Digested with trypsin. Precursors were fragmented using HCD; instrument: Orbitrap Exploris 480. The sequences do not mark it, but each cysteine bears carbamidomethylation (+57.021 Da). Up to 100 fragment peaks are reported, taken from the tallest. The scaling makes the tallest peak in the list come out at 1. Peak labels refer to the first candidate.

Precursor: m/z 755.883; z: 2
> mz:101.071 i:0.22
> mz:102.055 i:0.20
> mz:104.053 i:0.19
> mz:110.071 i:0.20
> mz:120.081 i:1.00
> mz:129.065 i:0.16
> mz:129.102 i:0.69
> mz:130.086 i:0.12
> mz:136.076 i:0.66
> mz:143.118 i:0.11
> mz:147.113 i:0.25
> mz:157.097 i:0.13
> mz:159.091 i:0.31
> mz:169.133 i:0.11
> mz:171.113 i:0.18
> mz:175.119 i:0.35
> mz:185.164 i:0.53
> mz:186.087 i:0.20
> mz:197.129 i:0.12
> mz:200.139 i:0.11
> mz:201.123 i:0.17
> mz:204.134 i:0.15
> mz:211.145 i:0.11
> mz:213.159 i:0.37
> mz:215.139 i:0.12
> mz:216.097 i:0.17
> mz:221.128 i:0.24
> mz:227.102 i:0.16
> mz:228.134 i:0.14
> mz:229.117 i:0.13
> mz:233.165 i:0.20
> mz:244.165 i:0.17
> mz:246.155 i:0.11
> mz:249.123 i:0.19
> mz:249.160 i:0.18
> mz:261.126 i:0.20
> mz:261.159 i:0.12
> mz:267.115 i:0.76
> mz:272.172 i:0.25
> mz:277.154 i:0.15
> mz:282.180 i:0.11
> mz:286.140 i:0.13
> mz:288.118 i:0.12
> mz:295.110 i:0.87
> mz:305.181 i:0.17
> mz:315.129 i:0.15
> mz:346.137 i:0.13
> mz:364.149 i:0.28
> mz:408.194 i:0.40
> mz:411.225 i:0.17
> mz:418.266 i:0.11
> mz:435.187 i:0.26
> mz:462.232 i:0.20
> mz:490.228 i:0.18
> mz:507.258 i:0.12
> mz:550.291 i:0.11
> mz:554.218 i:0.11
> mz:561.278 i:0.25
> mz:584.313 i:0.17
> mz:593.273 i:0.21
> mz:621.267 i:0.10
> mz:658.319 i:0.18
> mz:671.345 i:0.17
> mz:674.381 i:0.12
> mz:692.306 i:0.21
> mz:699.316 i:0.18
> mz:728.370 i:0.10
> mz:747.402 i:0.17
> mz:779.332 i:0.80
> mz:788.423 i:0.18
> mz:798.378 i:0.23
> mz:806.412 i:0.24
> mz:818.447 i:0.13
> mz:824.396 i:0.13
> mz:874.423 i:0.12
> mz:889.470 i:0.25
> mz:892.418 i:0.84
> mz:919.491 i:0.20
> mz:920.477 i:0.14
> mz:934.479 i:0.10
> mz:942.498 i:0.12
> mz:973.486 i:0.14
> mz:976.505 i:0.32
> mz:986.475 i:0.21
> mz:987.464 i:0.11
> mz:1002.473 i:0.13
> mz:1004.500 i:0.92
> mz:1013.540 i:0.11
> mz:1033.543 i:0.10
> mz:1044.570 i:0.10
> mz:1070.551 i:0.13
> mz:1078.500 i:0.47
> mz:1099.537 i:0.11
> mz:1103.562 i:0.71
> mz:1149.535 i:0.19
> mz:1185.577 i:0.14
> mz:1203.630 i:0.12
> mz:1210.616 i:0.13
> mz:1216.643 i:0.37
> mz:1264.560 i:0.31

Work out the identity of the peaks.
imm(E) at 102.055; imm(M) at 104.053; imm(Y) at 136.076; y1 at 175.119; y2 at 246.155; a2 at 267.115; internal-SEA at 288.118; b2 at 295.110; b3 at 408.194; y4 at 462.232; b4 at 507.258; y6 at 674.381; y7 at 788.423; y8 at 889.470; y9-H2O at 986.475; y9-NH3 at 987.464; y9 at 1004.500; y10 at 1103.562; y11 at 1216.643

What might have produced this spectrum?
MYLVDTNIVSEAR
Match probability: 0.99
Other candidates: none
Probable second peptide in the scan: FTDAWLSMAGNGDK (2+, m/z 756.84): y1 at 147.113; b2 at 249.123; b3 at 364.149; b4 at 435.187; b5 at 621.267; y8 at 779.332; y9 at 892.418; y10 at 1078.500; y11 at 1149.535; y12 at 1264.560